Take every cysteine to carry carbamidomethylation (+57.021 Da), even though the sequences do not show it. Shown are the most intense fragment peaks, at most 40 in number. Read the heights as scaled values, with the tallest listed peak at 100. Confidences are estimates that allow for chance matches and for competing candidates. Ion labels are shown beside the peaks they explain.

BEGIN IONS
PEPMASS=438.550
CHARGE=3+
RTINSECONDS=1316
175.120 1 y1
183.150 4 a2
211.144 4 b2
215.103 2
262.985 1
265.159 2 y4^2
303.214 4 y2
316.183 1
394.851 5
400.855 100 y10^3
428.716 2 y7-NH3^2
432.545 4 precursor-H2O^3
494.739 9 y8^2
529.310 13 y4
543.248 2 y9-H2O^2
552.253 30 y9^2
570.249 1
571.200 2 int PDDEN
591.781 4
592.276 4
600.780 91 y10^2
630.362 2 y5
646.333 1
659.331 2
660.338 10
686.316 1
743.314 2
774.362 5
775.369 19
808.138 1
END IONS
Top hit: LPDDENTPEKR 99%
Mods: none; Calculated monoisotopic mass: 1312.6259 Da; Measured neutral mass: 1312.628 Da

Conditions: The sample derives from Homo sapiens. The peptide ions were fragmented by HCD.